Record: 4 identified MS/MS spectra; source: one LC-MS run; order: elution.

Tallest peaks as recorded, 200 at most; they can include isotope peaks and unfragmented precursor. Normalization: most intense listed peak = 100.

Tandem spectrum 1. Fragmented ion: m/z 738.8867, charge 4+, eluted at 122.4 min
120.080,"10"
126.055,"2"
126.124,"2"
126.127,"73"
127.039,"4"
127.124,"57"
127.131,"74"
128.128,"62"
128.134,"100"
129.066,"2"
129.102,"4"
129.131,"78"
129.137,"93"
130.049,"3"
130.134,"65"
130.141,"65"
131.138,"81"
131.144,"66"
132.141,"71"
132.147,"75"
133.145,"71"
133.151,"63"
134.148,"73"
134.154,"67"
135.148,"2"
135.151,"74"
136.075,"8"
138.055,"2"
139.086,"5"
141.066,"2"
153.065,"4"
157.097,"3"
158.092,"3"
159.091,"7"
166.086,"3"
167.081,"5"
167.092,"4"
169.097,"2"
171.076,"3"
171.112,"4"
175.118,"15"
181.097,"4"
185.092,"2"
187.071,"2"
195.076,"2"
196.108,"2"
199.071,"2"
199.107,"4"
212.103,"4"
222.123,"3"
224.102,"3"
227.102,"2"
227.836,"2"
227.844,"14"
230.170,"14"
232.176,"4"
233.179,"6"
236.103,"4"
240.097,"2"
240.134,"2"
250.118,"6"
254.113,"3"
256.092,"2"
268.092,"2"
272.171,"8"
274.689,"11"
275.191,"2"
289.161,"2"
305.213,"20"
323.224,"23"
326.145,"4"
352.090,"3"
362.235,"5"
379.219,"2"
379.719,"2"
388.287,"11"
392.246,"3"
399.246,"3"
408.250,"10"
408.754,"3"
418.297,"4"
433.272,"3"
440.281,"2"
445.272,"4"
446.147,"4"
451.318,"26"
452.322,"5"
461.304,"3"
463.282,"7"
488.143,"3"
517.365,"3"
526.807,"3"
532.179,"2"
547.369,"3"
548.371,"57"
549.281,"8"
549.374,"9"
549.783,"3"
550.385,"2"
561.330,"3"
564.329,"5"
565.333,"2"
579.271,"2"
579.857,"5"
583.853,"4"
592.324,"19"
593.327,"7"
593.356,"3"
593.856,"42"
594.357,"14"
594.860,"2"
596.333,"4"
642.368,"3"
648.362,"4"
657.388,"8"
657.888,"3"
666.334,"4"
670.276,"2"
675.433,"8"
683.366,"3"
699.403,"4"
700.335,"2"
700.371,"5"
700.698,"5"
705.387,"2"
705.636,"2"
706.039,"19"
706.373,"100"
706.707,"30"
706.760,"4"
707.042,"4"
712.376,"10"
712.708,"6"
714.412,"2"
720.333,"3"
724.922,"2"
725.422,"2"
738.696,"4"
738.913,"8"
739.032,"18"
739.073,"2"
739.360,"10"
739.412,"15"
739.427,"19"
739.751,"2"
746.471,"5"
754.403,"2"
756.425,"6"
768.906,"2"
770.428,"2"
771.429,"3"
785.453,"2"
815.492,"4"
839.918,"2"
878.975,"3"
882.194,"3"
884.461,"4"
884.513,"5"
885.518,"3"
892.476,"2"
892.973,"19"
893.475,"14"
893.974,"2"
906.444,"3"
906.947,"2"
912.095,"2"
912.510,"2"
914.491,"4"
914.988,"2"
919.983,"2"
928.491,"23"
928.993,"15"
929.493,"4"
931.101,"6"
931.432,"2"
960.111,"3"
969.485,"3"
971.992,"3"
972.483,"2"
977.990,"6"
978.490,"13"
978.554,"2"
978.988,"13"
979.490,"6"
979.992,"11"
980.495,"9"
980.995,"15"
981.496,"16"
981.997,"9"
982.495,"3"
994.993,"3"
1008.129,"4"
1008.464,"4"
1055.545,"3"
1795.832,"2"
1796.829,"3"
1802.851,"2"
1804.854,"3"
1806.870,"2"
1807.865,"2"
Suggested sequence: (tmtpro)-SGFSAK(tmtpro)PNNSGEAPSS(ph)PTPK(tmtpro)
Certainty: firm
Not ruled out: none close
Labelled peaks: 128.134 -> reporter ion, 129.137 -> reporter ion, 131.138 -> reporter ion, 129.131 -> reporter ion, 132.147 -> reporter ion, 127.131 -> reporter ion, 135.151 -> reporter ion, 126.127 -> reporter ion, 134.148 -> reporter ion, 132.141 -> reporter ion, 133.145 -> reporter ion, 134.154 -> reporter ion, 131.144 -> reporter ion, 130.134 -> reporter ion, 130.141 -> reporter ion, 133.151 -> reporter ion, 128.128 -> reporter ion, 127.124 -> reporter ion, 548.371 -> y2, 593.856 -> b6(2+), 451.318 -> y1, 928.491 -> b13(2+), 305.213 -> cleaved tag, 892.973 -> b12(2+), 928.993 -> b13(2+)+i, 893.475 -> b12(2+)+i, 594.357 -> b6(2+)+i, 274.689 -> y2(2+), 120.080 -> immonium F, 408.250 -> y5-H3PO4(2+), 549.374 -> y2+i, 549.281 -> y7(2+), 756.425 -> b9(2+), 746.471 -> y4, 452.322 -> y1+i, 815.492 -> y5-H3PO4, 699.403 -> b8(2+), 884.461 -> b12-NH3(2+), 326.145 -> internal-PNN, 596.333 -> b3, 929.493 -> b13(2+)+2i, 549.783 -> y7(2+)+i, 683.366 -> b4, 392.246 -> b1, 352.090 -> internal-PSS(ph), 408.754 -> y5-H3PO4(2+)+i, 135.148 -> reporter ion, 126.124 -> reporter ion, 893.974 -> b12(2+)+2i, 594.860 -> b6(2+)+2i, 275.191 -> y2(2+)+i, 754.403 -> b5, 919.983 -> b13-NH3(2+)

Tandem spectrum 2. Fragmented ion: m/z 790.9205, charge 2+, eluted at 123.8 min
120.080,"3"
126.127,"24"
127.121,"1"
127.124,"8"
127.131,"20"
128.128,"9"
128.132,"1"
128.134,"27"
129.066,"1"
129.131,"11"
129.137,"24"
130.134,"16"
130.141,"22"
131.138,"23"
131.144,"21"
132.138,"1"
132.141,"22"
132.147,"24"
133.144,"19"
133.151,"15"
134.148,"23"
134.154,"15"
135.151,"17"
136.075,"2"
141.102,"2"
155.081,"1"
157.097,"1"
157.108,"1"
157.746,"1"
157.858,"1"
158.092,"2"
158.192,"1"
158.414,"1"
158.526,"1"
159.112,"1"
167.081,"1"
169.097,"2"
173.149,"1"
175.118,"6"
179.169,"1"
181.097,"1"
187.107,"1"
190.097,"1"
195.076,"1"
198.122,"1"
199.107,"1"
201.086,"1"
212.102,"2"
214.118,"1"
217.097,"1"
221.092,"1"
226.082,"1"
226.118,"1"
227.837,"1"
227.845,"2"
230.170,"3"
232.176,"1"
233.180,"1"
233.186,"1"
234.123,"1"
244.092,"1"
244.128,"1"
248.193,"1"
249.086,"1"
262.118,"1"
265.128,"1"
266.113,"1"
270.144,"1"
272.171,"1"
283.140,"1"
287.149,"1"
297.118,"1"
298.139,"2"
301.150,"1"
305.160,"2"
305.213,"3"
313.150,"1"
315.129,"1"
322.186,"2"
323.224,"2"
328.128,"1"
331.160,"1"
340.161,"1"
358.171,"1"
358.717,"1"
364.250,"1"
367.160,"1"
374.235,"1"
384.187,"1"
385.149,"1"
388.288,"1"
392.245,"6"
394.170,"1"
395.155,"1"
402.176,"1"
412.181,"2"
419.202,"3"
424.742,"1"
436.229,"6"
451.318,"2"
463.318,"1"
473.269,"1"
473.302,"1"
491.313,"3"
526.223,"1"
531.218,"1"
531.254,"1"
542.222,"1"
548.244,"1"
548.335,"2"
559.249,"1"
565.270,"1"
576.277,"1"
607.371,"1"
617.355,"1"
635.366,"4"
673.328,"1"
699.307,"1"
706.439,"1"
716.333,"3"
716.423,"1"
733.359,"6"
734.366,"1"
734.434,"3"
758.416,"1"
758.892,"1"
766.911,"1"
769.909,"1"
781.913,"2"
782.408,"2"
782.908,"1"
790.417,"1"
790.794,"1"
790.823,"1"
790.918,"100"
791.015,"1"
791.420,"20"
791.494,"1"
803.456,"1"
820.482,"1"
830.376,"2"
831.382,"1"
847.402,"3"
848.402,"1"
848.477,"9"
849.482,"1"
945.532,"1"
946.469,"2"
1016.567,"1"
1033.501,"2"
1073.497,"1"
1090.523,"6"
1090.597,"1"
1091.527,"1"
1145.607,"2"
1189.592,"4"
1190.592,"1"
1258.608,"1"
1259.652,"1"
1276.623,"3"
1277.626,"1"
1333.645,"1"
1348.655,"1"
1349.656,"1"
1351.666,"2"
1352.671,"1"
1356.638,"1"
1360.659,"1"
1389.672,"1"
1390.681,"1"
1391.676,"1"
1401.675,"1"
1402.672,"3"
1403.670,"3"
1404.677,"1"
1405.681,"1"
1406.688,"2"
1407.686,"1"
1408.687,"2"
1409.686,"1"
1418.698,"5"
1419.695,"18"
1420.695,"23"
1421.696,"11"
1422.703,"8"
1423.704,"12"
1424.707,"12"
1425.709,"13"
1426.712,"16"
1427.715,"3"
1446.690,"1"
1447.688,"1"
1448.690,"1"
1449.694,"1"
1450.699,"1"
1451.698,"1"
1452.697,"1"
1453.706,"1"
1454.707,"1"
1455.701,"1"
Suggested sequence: (tmtpro)-SVGSVNPAENFR
Certainty: firm
Not ruled out: none close
Labelled peaks: 790.918 -> parent(2+), 128.134 -> reporter ion, 132.147 -> reporter ion, 129.137 -> reporter ion, 126.127 -> reporter ion, 134.148 -> reporter ion, 131.138 -> reporter ion, 132.141 -> reporter ion, 130.141 -> reporter ion, 131.144 -> reporter ion, 791.420 -> parent(2+)+i, 127.131 -> reporter ion, 133.144 -> reporter ion, 135.151 -> reporter ion, 130.134 -> reporter ion, 134.154 -> reporter ion, 133.151 -> reporter ion, 129.131 -> reporter ion, 128.128 -> reporter ion, 848.477 -> b6, 127.124 -> reporter ion, 175.118 -> y1, 733.359 -> y6, 392.245 -> b1, 1090.523 -> y10, 436.229 -> y3, 1189.592 -> y11, 635.366 -> b4, 734.434 -> b5, 305.213 -> cleaved tag, 120.080 -> immonium F, 491.313 -> b2, 847.402 -> y7, 716.333 -> y6-NH3, 419.202 -> y3-NH3, 412.181 -> internal-NPAE, 298.139 -> internal-PAE, 781.913 -> parent-H2O(2+), 830.376 -> y7-NH3, 548.335 -> b3, 158.092 -> y1-NH3, 1145.607 -> b9, 305.160 -> y2-NH3, 946.469 -> y8, 322.186 -> y2, 1033.501 -> y9, 617.355 -> b4-H2O, 1016.567 -> b8, 463.318 -> a2, 559.249 -> internal-PAENF, 706.439 -> a5, 226.118 -> internal-VGS-H2O, 364.250 -> a1, 1190.592 -> y11+i, 1091.527 -> y10+i, 849.482 -> b6+i, 283.140 -> internal-NPA, 734.366 -> y6+i, 301.150 -> internal-SVN, 1259.652 -> b10, 820.482 -> a6, 607.371 -> a4, 565.270 -> y4, 716.423 -> b5-H2O, 548.244 -> y4-NH3, 244.128 -> internal-VGS, 157.108 -> y1-H2O, 1073.497 -> y10-NH3, 473.302 -> b2-H2O, 132.138 -> reporter ion, 945.532 -> b7, 358.171 -> internal-GSVN, 315.129 -> internal-AEN, 128.132 -> reporter ion, 297.118 -> internal-AEN-H2O, 127.121 -> reporter ion, 848.402 -> y7+i, 831.382 -> y7-NH3+i

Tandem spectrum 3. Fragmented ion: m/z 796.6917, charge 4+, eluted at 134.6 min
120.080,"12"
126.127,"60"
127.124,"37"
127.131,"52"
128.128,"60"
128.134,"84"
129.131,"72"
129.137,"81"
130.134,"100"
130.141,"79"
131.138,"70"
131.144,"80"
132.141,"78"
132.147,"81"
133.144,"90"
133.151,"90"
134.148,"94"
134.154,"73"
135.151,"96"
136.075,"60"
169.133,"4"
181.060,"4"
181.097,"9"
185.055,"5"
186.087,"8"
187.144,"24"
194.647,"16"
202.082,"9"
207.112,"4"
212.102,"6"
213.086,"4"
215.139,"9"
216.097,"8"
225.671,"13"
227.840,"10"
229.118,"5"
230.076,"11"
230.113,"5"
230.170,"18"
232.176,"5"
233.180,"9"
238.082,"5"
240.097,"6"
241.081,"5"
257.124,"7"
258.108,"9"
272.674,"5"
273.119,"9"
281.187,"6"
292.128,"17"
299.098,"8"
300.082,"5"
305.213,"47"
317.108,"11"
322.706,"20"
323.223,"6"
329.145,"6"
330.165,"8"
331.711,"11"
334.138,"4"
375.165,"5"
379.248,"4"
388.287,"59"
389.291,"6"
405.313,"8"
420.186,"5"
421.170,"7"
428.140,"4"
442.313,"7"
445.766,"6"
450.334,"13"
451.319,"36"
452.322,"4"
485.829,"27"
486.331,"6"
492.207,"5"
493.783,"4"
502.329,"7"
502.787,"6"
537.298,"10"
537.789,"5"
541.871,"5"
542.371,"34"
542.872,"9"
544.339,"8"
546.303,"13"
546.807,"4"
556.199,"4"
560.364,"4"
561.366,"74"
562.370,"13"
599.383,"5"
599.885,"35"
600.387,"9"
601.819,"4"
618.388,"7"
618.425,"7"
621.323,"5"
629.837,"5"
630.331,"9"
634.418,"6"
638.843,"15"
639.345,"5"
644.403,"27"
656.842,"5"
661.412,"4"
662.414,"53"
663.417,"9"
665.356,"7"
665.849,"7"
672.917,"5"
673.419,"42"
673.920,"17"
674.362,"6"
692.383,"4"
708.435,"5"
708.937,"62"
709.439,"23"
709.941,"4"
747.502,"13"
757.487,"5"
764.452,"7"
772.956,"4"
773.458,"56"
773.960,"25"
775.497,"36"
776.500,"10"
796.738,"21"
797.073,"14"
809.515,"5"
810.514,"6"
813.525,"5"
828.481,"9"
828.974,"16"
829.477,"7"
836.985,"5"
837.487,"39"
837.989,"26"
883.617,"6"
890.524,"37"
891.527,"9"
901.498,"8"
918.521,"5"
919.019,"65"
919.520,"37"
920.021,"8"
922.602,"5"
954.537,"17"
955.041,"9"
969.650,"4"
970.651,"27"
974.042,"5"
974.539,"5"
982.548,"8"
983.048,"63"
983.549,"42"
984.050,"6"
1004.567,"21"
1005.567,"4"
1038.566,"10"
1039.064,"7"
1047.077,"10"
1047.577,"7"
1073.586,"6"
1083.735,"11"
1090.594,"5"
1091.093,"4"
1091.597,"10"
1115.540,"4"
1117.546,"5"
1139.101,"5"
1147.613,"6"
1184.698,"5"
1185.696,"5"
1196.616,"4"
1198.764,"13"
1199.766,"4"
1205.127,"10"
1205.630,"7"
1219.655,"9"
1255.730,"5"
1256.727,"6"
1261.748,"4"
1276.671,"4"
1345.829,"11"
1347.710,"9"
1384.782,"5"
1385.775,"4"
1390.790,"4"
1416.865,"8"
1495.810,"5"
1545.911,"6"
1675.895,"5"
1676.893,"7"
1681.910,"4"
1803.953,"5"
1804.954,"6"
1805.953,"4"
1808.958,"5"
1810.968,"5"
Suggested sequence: K(tmtpro)QTIDNSQGAYQEAFDISK(tmtpro)K(tmtpro)
Certainty: firm
Not ruled out: none close
Labelled peaks: 130.134 -> reporter ion, 135.151 -> reporter ion, 134.148 -> reporter ion, 133.144 -> reporter ion, 133.151 -> reporter ion, 128.134 -> reporter ion, 132.147 -> reporter ion, 129.137 -> reporter ion, 131.144 -> reporter ion, 130.141 -> reporter ion, 132.141 -> reporter ion, 561.366 -> b2, 134.154 -> reporter ion, 129.131 -> reporter ion, 131.138 -> reporter ion, 919.019 -> y10(2+), 983.048 -> y12(2+), 708.937 -> y7(2+), 136.075 -> immonium Y, 128.128 -> reporter ion, 126.127 -> reporter ion, 773.458 -> y8(2+), 662.414 -> b3, 127.131 -> reporter ion, 305.213 -> cleaved tag, 983.549 -> y12(2+)+i, 673.419 -> y6(2+), 837.487 -> y9(2+), 919.520 -> y10(2+)+i, 127.124 -> reporter ion, 890.524 -> b5, 775.497 -> b4, 451.319 -> y1, 599.885 -> y5(2+), 542.371 -> y4(2+), 485.829 -> y3(2+), 644.403 -> b3-H2O, 970.651 -> y3, 837.989 -> y9(2+)+i, 773.960 -> y8(2+)+i, 187.144 -> internal-TI-CO, 709.439 -> y7(2+)+i, 1004.567 -> b6, 322.706 -> b3-H2O(2+), 954.537 -> y11(2+), 292.128 -> internal-YQ, 673.920 -> y6(2+)+i, 828.974 -> y9-NH3(2+), 638.843 -> b9(2+), 546.303 -> b7(2+), 747.502 -> a4, 1198.764 -> y5, 562.370 -> b2+i, 120.080 -> immonium F, 230.076 -> internal-DN, 331.711 -> b3(2+), 1345.829 -> y6, 317.108 -> internal-DNS, 1083.735 -> y4, 776.500 -> b4+i, 1038.566 -> y13-NH3(2+), 1091.597 -> b7, 1205.127 -> y16(2+), 537.298 -> b7-H2O(2+), 1047.077 -> y13(2+), 258.108 -> internal-QE, 600.387 -> y5(2+)+i, 215.139 -> internal-TI, 955.041 -> y11(2+)+i, 630.331 -> b9-NH3(2+), 542.872 -> y4(2+)+i, 1347.710 -> b10, 202.082 -> internal-NS, 891.527 -> b5+i, 828.481 -> y9-H2O(2+), 273.119 -> internal-SQG, 1219.655 -> b8, 663.417 -> b3+i, 405.313 -> a1, 1416.865 -> y7, 186.087 -> internal-QG, 330.165 -> internal-TID, 920.021 -> y10(2+)+2i, 544.339 -> b2-NH3, 216.097 -> internal-SQ, 299.098 -> internal-DNS-H2O, 421.170 -> internal-YQE, 1205.630 -> y16(2+)+i, 442.313 -> y2(2+), 829.477 -> y9-NH3(2+)+i, 764.452 -> y8-H2O(2+), 1047.577 -> y13(2+)+i, 1039.064 -> y13-NH3(2+)+i, 665.356 -> b10-H2O(2+), 257.124 -> internal-QGA, 665.849 -> b10-NH3(2+), 486.331 -> y3(2+)+i, 212.102 -> internal-QT-H2O, 674.362 -> b10(2+), 883.617 -> y2, 1073.586 -> b7-H2O, 1147.613 -> y15(2+), 634.418 -> a3, 1545.911 -> y8, 240.097 -> internal-QE-H2O, 502.787 -> b6(2+), 329.145 -> internal-QEA, 281.187 -> b2(2+), 984.050 -> y12(2+)+2i, 445.766 -> b5(2+), 1090.594 -> y14(2+), 230.113 -> internal-QT, 537.789 -> b7-NH3(2+), 272.674 -> b2-NH3(2+), 974.042 -> y12-H2O(2+), 757.487 -> b4-H2O, 420.186 -> internal-QGAY, 629.837 -> b9-H2O(2+), 974.539 -> y12-H2O(2+)+i, 492.207 -> internal-AYQE, 639.345 -> b9(2+)+i, 1139.101 -> y15-NH3(2+), 229.118 -> internal-ID, 1199.766 -> y5+i, 601.819 -> b8-NH3(2+), 1276.671 -> b9, 1005.567 -> b6+i, 379.248 -> b4-H2O(2+), 493.783 -> b6-H2O(2+), 1091.093 -> y14(2+)+i, 546.807 -> b7(2+)+i, 709.941 -> y7(2+)+2i, 452.322 -> y1+i, 1196.616 -> y16-NH3(2+), 334.138 -> internal-AFD

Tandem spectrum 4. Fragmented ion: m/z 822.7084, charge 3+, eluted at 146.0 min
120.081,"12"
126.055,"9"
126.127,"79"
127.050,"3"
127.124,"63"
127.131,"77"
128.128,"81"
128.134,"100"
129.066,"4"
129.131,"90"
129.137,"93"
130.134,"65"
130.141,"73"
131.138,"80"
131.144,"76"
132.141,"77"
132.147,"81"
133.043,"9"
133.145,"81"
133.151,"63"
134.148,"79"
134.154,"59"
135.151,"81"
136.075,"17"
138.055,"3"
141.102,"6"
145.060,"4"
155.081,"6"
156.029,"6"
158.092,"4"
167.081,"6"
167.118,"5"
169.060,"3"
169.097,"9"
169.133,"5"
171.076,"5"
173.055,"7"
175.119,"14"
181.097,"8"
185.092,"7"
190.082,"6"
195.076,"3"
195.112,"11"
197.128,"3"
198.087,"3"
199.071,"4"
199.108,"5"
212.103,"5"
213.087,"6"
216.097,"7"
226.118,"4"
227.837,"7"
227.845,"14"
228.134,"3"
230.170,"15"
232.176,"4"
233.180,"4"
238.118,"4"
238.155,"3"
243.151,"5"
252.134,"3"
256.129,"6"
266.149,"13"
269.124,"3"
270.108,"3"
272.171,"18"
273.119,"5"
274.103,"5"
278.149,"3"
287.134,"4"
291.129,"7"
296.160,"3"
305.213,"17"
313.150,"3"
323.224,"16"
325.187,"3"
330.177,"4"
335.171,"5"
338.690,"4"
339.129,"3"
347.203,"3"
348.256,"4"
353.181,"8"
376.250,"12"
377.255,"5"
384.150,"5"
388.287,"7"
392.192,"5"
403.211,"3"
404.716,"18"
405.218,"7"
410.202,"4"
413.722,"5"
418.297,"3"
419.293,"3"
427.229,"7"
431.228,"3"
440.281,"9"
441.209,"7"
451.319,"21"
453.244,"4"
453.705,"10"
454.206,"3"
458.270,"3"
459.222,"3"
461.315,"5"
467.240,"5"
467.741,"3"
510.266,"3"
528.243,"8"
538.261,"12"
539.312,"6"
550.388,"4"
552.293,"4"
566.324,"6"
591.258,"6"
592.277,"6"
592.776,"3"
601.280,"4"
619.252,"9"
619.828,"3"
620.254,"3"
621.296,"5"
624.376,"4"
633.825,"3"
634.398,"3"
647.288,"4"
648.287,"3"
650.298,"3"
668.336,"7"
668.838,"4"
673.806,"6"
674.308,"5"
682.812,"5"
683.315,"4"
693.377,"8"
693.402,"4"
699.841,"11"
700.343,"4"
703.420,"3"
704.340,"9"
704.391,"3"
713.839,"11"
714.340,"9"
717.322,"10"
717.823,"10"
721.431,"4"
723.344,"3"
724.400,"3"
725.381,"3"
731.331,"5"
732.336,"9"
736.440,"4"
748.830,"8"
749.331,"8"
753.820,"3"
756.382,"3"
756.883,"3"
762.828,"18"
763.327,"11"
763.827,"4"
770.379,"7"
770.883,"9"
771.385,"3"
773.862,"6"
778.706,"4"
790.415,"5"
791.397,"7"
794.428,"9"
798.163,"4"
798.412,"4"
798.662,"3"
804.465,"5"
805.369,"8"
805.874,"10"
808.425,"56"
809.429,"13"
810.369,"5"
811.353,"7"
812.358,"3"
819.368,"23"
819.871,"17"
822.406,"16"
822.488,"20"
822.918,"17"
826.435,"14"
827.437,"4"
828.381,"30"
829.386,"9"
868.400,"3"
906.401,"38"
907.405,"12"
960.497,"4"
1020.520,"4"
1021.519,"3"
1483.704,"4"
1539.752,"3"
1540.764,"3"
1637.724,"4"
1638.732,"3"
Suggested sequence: (tmtpro)-RYS(ph)DPPTYC(cam)LPPASGQTNG via the M+1 peak
Certainty: good
Not ruled out: none close
Labelled peaks: 128.134 -> reporter ion, 129.137 -> reporter ion, 129.131 -> reporter ion, 133.145 -> reporter ion, 128.128 -> reporter ion, 135.151 -> reporter ion, 132.147 -> reporter ion, 131.138 -> reporter ion, 126.127 -> reporter ion, 134.148 -> reporter ion, 127.131 -> reporter ion, 132.141 -> reporter ion, 131.144 -> reporter ion, 130.141 -> reporter ion, 130.134 -> reporter ion, 127.124 -> reporter ion, 133.151 -> reporter ion, 134.154 -> reporter ion, 808.425 -> b4-H3PO4, 906.401 -> b4, 828.381 -> y9, 819.368 -> b10(2+), 404.716 -> b4-H3PO4(2+), 762.828 -> b9(2+), 136.075 -> immonium Y, 305.213 -> cleaved tag, 819.871 -> b10(2+)+i, 809.429 -> b4-H3PO4+i, 266.149 -> internal-PPA, 538.261 -> internal-PPASGQ, 907.405 -> b4+i, 713.839 -> b9-H3PO4(2+), 763.327 -> b9(2+)+i, 453.705 -> b4(2+), 829.386 -> y9+i, 770.883 -> b10-H3PO4(2+)+i, 714.340 -> b9-H3PO4(2+)+i, 619.252 -> internal-PPTYC(cam), 133.043 -> immonium C(cam), 732.336 -> internal-PPTYC(cam)L, 353.181 -> internal-PPAS, 811.353 -> y9-NH3, 405.218 -> b4-H3PO4(2+)+i, 173.055 -> y2-NH3, 770.379 -> b10-H3PO4(2+), 291.129 -> y3, 216.097 -> internal-ASG, 441.209 -> internal-PASGQ, 673.806 -> b8-H2O(2+), 592.277 -> b7-H2O(2+), 256.129 -> internal-PAS, 190.082 -> y2, 461.315 -> b1, 731.331 -> y8, 273.119 -> y3-H2O, 674.308 -> b8-H2O(2+)+i, 810.369 -> y9-H2O, 274.103 -> y3-NH3, 682.812 -> b8(2+), 410.202 -> internal-PPASG, 287.134 -> internal-GQT, 1637.724 -> b10, 552.293 -> b7-H3PO4(2+), 601.280 -> b7(2+), 683.315 -> b8(2+)+i, 763.827 -> b9(2+)+2i, 693.402 -> b3-H3PO4, 238.118 -> internal-PAS-H2O, 453.244 -> b5-H3PO4(2+), 624.376 -> b2, 459.222 -> internal-PPTY, 454.206 -> b4(2+)+i, 296.160 -> internal-PPT, 1638.732 -> b10+i, 278.149 -> internal-PPT-H2O, 1539.752 -> b10-H3PO4, 620.254 -> internal-PPTYC(cam)+i, 1540.764 -> b10-H3PO4+i, 771.385 -> b10-H3PO4(2+)+2i, 753.820 -> b9-H2O(2+), 313.150 -> internal-PASG, 198.087 -> internal-ASG-H2O, 633.825 -> b8-H3PO4(2+), 269.124 -> internal-GQT-H2O, 812.358 -> y9-NH3+i, 592.776 -> b7-H2O(2+)+i, 347.203 -> b3-H3PO4(2+)

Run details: Sample origin: Homo sapiens. Sample details: method: TMTpro 18-plex, Orbitrap HCD MS2. The sample was digested using trypsin. Fragmentation was done with HCD.